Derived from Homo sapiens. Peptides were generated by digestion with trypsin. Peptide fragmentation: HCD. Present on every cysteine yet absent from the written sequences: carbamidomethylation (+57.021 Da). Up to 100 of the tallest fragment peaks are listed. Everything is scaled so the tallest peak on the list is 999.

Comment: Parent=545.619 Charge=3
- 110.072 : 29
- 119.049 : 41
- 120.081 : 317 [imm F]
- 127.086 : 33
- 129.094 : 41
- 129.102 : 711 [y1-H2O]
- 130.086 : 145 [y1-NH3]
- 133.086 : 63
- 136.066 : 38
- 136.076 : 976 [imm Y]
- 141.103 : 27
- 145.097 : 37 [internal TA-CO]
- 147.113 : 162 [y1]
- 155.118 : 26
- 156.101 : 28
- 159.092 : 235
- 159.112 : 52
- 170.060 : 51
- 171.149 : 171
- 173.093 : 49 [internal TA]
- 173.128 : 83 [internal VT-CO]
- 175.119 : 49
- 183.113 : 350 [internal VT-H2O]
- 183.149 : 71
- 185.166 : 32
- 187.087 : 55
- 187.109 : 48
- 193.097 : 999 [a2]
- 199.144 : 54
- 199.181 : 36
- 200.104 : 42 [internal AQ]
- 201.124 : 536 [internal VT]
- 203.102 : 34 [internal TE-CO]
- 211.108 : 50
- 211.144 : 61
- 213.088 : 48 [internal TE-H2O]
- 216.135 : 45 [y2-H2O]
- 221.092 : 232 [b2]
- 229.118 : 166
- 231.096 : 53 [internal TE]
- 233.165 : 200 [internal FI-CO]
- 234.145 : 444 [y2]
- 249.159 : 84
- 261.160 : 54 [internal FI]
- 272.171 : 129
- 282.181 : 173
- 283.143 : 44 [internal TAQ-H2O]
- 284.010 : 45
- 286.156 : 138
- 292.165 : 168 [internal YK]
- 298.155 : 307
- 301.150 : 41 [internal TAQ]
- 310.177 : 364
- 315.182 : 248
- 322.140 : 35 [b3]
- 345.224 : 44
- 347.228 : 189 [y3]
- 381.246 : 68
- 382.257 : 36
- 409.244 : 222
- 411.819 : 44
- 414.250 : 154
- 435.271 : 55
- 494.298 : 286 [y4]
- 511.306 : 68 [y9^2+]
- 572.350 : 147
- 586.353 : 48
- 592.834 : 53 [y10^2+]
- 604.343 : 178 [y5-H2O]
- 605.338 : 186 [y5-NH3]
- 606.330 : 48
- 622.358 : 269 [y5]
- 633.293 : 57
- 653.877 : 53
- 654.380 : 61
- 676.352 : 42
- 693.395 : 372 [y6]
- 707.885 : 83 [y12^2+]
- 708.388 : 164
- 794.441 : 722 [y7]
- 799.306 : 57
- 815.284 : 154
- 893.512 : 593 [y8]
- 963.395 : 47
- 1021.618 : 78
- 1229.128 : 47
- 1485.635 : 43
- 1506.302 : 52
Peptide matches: {"GYTEYKVTAQFISK": "99%"}
Formula: C76H115N17O23
Theoretical neutral mass: 1633.8352 Da
Share of listed intensity explained: 65%
Protein's organism: Homo sapiens
Precursor neutral mass: 1633.835 Da